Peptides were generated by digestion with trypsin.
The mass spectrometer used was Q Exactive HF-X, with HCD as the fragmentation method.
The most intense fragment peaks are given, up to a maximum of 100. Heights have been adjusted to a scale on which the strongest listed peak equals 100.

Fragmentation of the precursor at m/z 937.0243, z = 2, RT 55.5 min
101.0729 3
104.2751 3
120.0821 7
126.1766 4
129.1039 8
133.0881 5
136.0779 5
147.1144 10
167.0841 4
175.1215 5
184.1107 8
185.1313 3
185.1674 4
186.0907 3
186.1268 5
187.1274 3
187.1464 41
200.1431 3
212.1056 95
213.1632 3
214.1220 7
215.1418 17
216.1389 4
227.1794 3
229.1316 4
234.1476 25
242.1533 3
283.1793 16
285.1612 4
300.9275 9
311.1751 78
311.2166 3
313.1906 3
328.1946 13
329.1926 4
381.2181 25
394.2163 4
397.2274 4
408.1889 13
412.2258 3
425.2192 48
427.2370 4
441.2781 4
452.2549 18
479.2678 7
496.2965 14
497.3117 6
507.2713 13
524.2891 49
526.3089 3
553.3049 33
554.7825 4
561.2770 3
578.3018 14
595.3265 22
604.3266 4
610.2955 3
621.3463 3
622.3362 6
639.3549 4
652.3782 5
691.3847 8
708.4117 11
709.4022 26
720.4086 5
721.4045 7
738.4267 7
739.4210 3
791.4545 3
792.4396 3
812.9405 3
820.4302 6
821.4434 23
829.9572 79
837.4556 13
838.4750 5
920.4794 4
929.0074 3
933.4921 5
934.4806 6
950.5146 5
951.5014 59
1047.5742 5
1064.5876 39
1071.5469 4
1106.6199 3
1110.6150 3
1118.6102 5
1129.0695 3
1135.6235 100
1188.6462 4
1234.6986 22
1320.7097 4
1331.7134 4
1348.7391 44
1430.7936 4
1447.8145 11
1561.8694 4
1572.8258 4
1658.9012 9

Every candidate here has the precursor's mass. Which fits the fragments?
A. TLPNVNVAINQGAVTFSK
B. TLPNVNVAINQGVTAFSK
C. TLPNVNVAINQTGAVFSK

B
Count the b and y ions that match: 16 for A, 18 for B and 15 for C.

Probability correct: 99%
Peak labels:
147.1144 y1
234.1476 y2
381.2181 y3
452.2549 y4
553.3049 y5
652.3782 y6
709.4022 y7
837.4556 y8
951.5014 y9
1064.5876 y10
1135.6235 y11
1234.6986 y12
1348.7391 y13
1447.8145 y14
1658.9012 y16
829.9572 y16^2+
215.1418 b2
639.3549 b6
738.4267 b7
129.1039 y1-H2O
216.1389 y2-H2O
691.3847 y7-H2O
820.4302 y8-NH3
933.4921 y9-H2O
934.4806 y9-NH3
524.2891 y10-NH3^2+
1331.7134 y13-NH3
1430.7936 y14-NH3
821.4434 y16-NH3^2+
621.3463 b6-H2O
720.4086 b7-H2O
791.4545 b8-H2O
792.4396 b8-NH3
187.1464 a2
184.1107 int. PN-CO
185.1313 int. AI
186.0907 int. QG
186.1268 int. NV-CO
212.1056 int. PN
214.1220 int. NV
285.1612 int. NVA
311.1751 int. PNV
313.1906 int. VNV
425.2192 int. PNVN
427.2370 int. NVNV
595.3265 int. PNVNVA
101.0729 imm(Q)
120.0821 imm(F)